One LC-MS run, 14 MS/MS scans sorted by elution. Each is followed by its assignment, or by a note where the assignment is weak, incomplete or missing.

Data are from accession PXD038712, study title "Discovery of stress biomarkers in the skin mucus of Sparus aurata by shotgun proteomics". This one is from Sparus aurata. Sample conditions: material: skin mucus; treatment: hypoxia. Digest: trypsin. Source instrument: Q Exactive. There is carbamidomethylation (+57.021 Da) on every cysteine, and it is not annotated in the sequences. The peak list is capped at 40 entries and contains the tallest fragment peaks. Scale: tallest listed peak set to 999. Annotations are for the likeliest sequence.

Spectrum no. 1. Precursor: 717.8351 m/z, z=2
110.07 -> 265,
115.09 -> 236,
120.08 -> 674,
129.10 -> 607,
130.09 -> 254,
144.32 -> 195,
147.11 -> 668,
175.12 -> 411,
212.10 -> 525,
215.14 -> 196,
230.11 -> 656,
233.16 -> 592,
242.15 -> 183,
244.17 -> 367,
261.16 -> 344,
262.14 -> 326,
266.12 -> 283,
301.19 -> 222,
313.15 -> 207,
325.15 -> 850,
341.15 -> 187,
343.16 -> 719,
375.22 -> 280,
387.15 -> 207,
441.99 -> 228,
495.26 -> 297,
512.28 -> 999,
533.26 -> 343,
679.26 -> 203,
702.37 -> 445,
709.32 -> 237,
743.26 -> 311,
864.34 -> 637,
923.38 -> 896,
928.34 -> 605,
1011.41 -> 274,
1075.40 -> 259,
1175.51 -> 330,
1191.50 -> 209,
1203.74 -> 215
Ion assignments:
147.11,y1 +K
244.17,y2 +P
301.19,y3 +G
512.28,y5 +PN
261.16,b2 +LF
923.38,b7
1191.50,b10 +PNG
129.10,y1-H2O
130.09,y1-NH3
495.26,y5-NH3
233.16,a2
709.32,precursor-NH3^2+
120.08,F immonium
Match: LFACCRDPNGPK [highly likely, 90%]

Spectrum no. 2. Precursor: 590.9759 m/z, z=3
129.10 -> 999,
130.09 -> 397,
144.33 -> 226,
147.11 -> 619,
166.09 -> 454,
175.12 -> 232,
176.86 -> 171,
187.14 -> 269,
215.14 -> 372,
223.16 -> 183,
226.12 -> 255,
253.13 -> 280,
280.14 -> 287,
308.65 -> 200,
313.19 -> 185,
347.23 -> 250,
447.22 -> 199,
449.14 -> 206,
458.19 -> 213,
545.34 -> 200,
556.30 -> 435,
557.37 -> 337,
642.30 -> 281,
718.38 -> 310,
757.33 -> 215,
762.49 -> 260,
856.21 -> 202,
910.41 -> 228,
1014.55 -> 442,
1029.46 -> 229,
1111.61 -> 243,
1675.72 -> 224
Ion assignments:
147.11,y1 +K
347.23,y3 +TV
557.37,y5 +PI
1014.55,y10
1111.61,y11 +P
556.30,y11^2+
280.14,b5^2+
129.10,y1-H2O
130.09,y1-NH3
642.30,b6-H2O
447.22,b9-H2O^2+
223.16,a2
458.19,int(PGSSE)
Match: HLNGHTPPGSSEPITVK [highly likely, 90%]

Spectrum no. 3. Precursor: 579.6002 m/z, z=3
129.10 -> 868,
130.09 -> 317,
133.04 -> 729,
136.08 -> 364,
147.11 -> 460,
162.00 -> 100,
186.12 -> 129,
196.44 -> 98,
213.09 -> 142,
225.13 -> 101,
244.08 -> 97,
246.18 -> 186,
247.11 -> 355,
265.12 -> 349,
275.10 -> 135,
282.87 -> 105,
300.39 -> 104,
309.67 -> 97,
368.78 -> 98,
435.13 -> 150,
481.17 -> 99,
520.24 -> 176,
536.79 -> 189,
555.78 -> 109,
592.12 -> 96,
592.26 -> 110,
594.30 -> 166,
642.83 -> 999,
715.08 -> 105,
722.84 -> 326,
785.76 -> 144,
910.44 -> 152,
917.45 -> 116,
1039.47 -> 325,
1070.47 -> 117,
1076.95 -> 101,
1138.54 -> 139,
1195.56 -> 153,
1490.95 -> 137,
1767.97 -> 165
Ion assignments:
147.11,y1 +K
246.18,y2 +V
536.79,y9^2+
594.30,y10^2+ +D
642.83,y11^2+ +P
722.84,y12^2+ +C
129.10,y1-H2O
130.09,y1-NH3
275.10,b2-H2O
435.13,b3-H2O
265.12,a2
213.09,int(PD)
133.04,C(cam) immonium
136.08,Y immonium
Match: EYCPDIQRQGDEVK [highly likely, 90%]

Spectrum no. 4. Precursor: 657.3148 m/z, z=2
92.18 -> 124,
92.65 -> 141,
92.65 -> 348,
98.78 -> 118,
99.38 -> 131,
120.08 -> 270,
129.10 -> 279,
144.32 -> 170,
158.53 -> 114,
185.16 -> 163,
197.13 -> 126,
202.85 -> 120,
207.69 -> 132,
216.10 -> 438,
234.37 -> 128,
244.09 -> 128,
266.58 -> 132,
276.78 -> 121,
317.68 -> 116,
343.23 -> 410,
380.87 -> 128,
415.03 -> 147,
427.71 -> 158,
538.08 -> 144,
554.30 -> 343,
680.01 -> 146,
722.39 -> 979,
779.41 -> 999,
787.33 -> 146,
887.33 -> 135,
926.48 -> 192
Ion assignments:
554.30,y6
722.39,y8 +PA
779.41,y9 +G
926.48,y10 +F
244.09,b3 +GEG
216.10,a3
120.08,F immonium
Match: GEGGSFGPAGPAGPR [highly likely, 90%]

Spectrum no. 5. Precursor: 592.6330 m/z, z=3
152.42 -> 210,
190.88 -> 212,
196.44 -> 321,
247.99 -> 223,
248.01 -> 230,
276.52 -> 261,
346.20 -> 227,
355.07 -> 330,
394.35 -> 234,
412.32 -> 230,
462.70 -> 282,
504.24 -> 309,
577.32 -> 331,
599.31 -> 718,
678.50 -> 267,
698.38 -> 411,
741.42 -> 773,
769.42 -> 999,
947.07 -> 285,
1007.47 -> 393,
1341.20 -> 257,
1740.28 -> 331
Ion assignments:
577.32,y5
1007.47,y9
504.24,y9^2+
599.31,b5
698.38,b6 +V
769.42,b7 +A
741.42,a7
Match: LAREEVAPADM(ox)TSLEK [highly likely, 90%]

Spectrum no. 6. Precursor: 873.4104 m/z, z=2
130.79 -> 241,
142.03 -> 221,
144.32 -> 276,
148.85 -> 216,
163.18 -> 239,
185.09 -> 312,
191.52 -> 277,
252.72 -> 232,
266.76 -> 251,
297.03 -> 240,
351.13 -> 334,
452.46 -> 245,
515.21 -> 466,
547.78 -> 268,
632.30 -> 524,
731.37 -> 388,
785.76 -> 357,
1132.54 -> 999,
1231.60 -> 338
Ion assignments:
632.30,y5
731.37,y6 +V
1132.54,y10
1231.60,y11 +V
515.21,b5
185.09,a2
Match: DPSSQVGACIVNQENK [highly likely, 90%]

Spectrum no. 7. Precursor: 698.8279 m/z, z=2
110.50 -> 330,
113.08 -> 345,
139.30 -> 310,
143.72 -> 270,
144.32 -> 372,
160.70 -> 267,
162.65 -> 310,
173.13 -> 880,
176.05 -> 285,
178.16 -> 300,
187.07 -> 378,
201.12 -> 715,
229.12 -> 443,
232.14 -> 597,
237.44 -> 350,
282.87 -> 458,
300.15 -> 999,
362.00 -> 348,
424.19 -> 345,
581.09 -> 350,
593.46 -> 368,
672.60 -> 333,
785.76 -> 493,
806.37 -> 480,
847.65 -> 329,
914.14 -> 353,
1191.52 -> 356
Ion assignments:
232.14,y2 +GR
806.37,y7
229.12,b2 +VE
300.15,b3 +A
201.12,a2
Match: VEAYQWSVSDGR [highly likely, 90%]

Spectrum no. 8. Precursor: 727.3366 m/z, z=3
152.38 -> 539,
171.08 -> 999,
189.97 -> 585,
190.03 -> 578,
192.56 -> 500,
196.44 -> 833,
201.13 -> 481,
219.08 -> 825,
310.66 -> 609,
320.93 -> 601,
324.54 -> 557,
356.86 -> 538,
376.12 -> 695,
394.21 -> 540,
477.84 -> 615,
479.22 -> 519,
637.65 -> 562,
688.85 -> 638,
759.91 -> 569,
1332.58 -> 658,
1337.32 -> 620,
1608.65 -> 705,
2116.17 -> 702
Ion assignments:
479.22,y4
688.85,y11^2+
376.12,b3 +DME
219.08,a2
Match: DMELWELQEEERISNMK [about even, 60%] / something else [about even, 40%]

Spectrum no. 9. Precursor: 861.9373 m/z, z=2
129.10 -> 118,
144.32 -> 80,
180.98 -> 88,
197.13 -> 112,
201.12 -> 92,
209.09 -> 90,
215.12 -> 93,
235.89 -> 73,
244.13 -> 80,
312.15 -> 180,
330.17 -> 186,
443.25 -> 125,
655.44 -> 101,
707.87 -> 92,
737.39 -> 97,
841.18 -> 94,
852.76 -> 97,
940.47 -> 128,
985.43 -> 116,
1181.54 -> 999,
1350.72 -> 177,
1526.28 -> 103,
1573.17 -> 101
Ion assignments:
985.43,y8
1181.54,y10 +PV
201.12,b2 +LS
330.17,b3 +E
443.25,b4 +L
312.15,b3-H2O
197.13,int(VP)
Match: LSELVPVMSSTMCLR [highly likely, 90%]

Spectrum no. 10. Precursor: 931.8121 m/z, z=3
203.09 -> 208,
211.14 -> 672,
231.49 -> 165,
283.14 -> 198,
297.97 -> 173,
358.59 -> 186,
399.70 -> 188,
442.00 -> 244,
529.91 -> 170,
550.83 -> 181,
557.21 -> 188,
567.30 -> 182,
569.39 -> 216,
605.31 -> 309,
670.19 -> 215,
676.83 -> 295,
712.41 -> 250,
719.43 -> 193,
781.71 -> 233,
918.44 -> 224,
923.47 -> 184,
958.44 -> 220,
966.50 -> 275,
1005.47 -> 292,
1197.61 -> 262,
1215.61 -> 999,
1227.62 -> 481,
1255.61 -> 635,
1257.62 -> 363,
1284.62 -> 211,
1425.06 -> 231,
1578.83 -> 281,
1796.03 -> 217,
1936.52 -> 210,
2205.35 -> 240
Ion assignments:
605.31,y5
918.44,y8 +TPD
1005.47,y9 +S
1215.61,y11 +PL
958.44,b8
1255.61,b11 +SPI
676.83,b12^2+ +P
1578.83,b14 +IL
1227.62,a11
Match: LAQDNRMESPIPILPLSTPDVETEK [highly likely, 90%]

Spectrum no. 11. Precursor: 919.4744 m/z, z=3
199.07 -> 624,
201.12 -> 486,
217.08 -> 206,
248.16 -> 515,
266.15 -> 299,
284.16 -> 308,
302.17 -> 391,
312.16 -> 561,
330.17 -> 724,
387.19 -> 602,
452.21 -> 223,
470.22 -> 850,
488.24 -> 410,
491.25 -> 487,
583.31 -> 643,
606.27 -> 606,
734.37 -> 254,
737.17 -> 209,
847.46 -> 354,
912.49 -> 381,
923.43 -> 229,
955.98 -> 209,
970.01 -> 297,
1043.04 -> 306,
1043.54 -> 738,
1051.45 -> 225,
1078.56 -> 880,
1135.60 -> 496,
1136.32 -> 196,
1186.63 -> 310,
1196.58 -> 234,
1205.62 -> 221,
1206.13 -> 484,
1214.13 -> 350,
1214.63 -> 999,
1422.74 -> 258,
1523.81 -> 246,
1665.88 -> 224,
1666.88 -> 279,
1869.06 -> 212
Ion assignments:
248.16,y2 +TK
491.25,y4 +QD
606.27,y5 +D
734.37,y6 +K
847.46,y7 +I
1043.04,y17^2+
1078.56,y18^2+ +A
1214.13,y21^2+ +GTL
217.08,b2 +(ac)-SS
330.17,b3 +L
387.19,b4 +G
488.24,b5 +T
1205.62,y21-NH3^2+
199.07,b2-H2O
312.16,b3-H2O
470.22,b5-H2O
583.31,b6-H2O
302.17,a3
201.12,int(SL)
1043.54,y17^2+ isotope
1206.13,y21-NH3^2+ isotope
Match: (ac)-SSLGTLAFDEYGRPFIIIKDQDTK [highly likely, 90%]

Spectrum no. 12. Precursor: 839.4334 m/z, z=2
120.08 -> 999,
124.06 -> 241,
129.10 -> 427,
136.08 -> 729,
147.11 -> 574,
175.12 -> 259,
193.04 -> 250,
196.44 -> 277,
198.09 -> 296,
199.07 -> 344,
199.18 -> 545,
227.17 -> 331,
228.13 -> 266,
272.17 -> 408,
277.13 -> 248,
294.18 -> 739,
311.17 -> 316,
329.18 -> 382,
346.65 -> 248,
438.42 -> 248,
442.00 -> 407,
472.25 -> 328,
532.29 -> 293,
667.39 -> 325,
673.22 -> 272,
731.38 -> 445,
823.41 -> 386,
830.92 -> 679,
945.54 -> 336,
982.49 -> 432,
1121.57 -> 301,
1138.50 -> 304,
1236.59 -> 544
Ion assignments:
147.11,y1 +K
294.18,y2 +F
1121.57,y9
1236.59,y10 +D
329.18,b3 +QSL
129.10,y1-H2O
198.09,b2-H2O
199.07,b2-NH3
311.17,b3-H2O
830.92,precursor-NH3^2+
120.08,F immonium
Match: QSLLDLARDWGEFK [highly likely, 90%]

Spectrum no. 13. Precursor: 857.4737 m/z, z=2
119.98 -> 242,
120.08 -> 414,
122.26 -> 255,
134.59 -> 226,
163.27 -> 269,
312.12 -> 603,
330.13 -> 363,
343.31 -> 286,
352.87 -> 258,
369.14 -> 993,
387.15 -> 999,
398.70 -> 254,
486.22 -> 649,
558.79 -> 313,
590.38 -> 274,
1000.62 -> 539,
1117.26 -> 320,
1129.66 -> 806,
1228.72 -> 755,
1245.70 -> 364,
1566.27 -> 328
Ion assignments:
1000.62,y8
1129.66,y9 +E
1228.72,y10 +V
330.13,b3 +(ac)-ADT
387.15,b4 +G
486.22,b5 +V
312.12,b3-H2O
369.14,b4-H2O
Match: (ac)-ADTGVVETLLQRIEK [highly likely, 90%]

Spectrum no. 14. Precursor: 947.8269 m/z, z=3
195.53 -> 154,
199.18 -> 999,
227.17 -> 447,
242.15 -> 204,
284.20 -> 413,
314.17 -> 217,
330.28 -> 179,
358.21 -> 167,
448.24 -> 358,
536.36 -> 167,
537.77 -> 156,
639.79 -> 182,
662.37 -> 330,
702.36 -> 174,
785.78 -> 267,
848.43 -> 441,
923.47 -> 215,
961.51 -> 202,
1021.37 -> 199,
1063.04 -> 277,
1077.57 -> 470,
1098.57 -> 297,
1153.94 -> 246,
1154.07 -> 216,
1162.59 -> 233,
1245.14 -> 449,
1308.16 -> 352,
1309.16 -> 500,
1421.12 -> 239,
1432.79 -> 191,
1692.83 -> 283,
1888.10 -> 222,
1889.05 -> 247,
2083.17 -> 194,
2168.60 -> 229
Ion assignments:
448.24,y4
662.37,y6 +TI
848.43,y8 +AD
961.51,y9 +L
1692.83,y15
1063.04,y18^2+ +YLR
1098.57,y19^2+ +A
1162.59,y20^2+ +Q
1308.16,y23^2+ +GAY
227.17,b2 +LL
284.20,b3 +G
1154.07,y20-NH3^2+
199.18,a2
242.15,int(LGA)
Match: LLGAYQAYLRPYVGEWLADTITEAK [highly likely, 90%]